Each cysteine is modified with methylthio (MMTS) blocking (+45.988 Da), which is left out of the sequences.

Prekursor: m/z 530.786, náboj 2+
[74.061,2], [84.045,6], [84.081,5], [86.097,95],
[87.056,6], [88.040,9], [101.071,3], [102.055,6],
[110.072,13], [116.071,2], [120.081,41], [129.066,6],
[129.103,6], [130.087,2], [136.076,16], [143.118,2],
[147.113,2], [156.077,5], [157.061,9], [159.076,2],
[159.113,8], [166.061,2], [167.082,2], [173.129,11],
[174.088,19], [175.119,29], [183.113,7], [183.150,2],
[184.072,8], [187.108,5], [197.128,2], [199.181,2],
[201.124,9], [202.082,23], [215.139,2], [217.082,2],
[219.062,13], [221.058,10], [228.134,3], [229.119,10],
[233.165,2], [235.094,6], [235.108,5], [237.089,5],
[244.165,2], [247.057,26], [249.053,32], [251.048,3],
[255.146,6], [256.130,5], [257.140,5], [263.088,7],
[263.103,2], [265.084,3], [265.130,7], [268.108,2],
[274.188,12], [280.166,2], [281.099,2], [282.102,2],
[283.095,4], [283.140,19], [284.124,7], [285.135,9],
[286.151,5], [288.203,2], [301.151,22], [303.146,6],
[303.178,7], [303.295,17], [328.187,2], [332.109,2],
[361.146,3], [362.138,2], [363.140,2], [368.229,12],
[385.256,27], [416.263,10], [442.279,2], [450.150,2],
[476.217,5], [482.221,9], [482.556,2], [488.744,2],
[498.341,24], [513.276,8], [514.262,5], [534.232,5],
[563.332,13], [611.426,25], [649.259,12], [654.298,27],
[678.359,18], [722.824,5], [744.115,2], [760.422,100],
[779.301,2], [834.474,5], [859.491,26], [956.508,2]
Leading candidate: NSVCIIPLR [almost certain]
Calculated mass: 1059.5569 Da; Explained intensity: 47%; Bonds covered: 7 of 8; Organism: Mus musculus; Stretches of unproven order: N1-S2
Fragment ions:
86.097 immonium L/I
87.056 a1
159.113 internal SV-CO
174.088 a2
175.119 y1
184.072 b2-H2O
187.108 internal SV
202.082 b2
235.094 internal CI-CO
263.088 internal CI
283.140 b3-H2O
284.124 b3-NH3
288.203 y2
301.151 b3
368.229 y3-NH3
385.256 y3
450.150 b4
498.341 y4
611.426 y5
760.422 y6
859.491 y7

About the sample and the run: The sample is from Mus musculus. Experimental condition: strain: TSGFP trophoblast stem cell line; material: trophoblast stem cells; genotype: Tbl1x-3xFlag overexpression; treatment: PD0325901; dose: 3 µM; extract: anti-FLAG co-immunoprecipitation of nuclear extract, on-bead digest; method: Q Exactive HF. Protein digestion was performed with trypsin. Fragmentation was done with HCD.